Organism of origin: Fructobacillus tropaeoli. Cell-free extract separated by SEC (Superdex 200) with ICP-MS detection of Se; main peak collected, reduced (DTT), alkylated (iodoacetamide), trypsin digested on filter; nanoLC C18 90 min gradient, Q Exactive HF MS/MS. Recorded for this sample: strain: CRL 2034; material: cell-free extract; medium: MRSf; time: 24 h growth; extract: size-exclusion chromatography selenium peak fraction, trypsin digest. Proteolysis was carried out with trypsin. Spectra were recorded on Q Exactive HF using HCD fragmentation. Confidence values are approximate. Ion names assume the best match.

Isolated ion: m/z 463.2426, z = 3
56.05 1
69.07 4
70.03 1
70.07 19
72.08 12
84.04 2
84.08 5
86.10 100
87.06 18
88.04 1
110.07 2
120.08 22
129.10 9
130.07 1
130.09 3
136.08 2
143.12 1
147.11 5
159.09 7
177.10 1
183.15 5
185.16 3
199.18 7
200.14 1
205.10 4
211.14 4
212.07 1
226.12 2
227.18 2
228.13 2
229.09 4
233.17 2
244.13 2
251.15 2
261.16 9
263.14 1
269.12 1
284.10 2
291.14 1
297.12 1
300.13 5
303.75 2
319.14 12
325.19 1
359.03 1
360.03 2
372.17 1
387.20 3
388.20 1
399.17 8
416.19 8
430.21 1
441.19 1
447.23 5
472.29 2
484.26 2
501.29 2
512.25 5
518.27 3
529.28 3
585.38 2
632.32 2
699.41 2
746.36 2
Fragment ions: [(147.11, "y1 +K"), (261.16, "y2 +N"), (447.23, "y3 +W"), (518.27, "y4 +A"), (632.32, "y5 +N"), (746.36, "y6 +N"), (205.10, "b2 +FG"), (319.14, "b3 +N"), (416.19, "b4 +P"), (529.28, "b5 +L"), (129.10, "y1-H2O"), (130.09, "y1-NH3"), (244.13, "y2-NH3"), (430.21, "y3-NH3"), (399.17, "b4-NH3"), (512.25, "b5-NH3"), (177.10, "a2"), (388.20, "a4"), (183.15, "int PL-CO"), (199.18, "int LI-CO"), (200.14, "int IN-CO"), (211.14, "int PL"), (227.18, "int LI"), (228.13, "int IN"), (229.09, "int NN"), (269.12, "int GNP"), (300.13, "int NNA"), (325.19, "int NPL"), (372.17, "int NAW"), (70.07, "imm P"), (84.08, "imm K-NH3"), (86.10, "imm L/I"), (87.06, "imm N"), (120.08, "imm F"), (159.09, "imm W")]
Best hit: FGNPLINNAWNK
Chance of being right: 99%
Modified residues: none
Precursor error: +1.1 ppm
Explained intensity: 82%
Source protein: Glucose-6-phosphate 1-dehydrogenase (zwf, A0ABN9YYD4)
Protein's organism: Fructobacillus tropaeoli
Precursor neutral mass: 1386.706 Da
Order taken from the database: F1-G2